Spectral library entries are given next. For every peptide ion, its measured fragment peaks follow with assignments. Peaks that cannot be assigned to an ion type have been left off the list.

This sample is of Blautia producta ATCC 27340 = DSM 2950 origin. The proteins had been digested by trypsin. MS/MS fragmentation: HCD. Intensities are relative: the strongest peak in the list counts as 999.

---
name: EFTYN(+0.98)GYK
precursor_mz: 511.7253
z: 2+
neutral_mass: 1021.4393
mzs: [102.054, 120.080, 129.101, 130.085, 136.074, 147.112, 249.122, 310.174, 367.193, 465.192, 482.220, 628.264, 645.286, 746.327]
intensities: [511, 741, 999, 219, 580, 319, 243, 135, 201, 69, 575, 74, 322, 250]
label: ["a1", "immonium F", "y1-18", "y1-17", "immonium Y", "y1", "a2", "y2", "y3", "y4-17", "y4", "y5-17", "y5", "y6"]
Probability: 99%

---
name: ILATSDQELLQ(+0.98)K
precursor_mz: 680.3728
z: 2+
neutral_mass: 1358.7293
mzs: [101.071, 102.055, 129.102, 130.086, 147.112, 199.180, 227.174, 276.154, 298.211, 389.238, 502.324, 759.416, 874.447, 961.481, 1062.541, 1133.568, 1246.637]
intensities: [121, 294, 340, 120, 164, 999, 671, 80, 80, 94, 100, 104, 129, 270, 467, 930, 127]
label: ["immonium Q", "immonium E", "y1-18", "y1-17", "y1", "a2", "b2", "y2", "b3", "y3", "y4", "y6", "y7", "y8", "y9", "y10", "y11"]
Probability: 99%

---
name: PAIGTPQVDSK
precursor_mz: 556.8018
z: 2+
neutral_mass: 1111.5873
mzs: [101.071, 129.102, 130.086, 141.102, 147.112, 157.133, 169.097, 185.128, 226.119, 234.145, 256.129, 272.162, 282.181, 325.186, 327.167, 339.202, 349.171, 422.237, 448.241, 576.300, 655.339, 673.351, 774.405, 813.414, 831.422, 926.487, 944.508, 997.519, 1015.542]
intensities: [50, 117, 37, 552, 63, 42, 999, 27, 138, 192, 30, 22, 100, 90, 37, 35, 87, 65, 113, 24, 45, 699, 123, 133, 505, 77, 457, 51, 214]
label: ["immonium Q", "y1-18", "y1-17", "a2", "y1", "int(AI-28)", "b2", "int(AI)", "int(PQ)", "y2", "int(GTP)", "int(IGT)", "b3", "int(PQV)", "int(TPQ)", "b4", "y3", "b5-18", "y4", "y5", "y6-18", "y6", "y7", "y8-18", "y8", "y9-18", "y9", "y10-18", "y10"]
Probability: 99%

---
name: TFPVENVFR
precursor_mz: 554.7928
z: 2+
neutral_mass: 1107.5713
mzs: [102.055, 120.080, 169.133, 175.118, 197.128, 201.123, 221.127, 229.117, 249.122, 305.160, 322.185, 326.171, 343.161, 421.251, 430.732, 440.211, 535.297, 539.279, 664.338, 763.407, 843.432, 860.458]
intensities: [82, 157, 320, 67, 160, 70, 775, 32, 69, 22, 39, 48, 20, 19, 395, 19, 166, 31, 568, 332, 24, 999]
label: ["immonium E", "immonium F", "int(PV-28)", "y1", "int(PV)", "int(VE-28)", "a2", "int(VE)", "b2", "y2-17", "y2", "int(PVE)", "int(VEN)", "y3", "y7^2+", "int(PVEN)", "y4", "int(PVENV)", "y5", "y6", "y7-17", "y7"]
Probability: 99%

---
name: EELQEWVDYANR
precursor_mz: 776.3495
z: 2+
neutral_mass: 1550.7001
mzs: [101.071, 102.055, 136.075, 159.091, 175.118, 231.096, 241.081, 259.091, 354.164, 523.256, 638.284, 737.359, 923.429, 1052.475, 1163.503, 1180.521]
intensities: [259, 624, 999, 376, 187, 778, 208, 616, 234, 529, 544, 434, 906, 615, 278, 309]
label: ["immonium Q", "a1", "immonium Y", "immonium W", "y1", "a2", "b2-18", "b2", "b3-18", "y4", "y5", "y6", "y7", "y8", "y9-17", "y9"]
Probability: 90%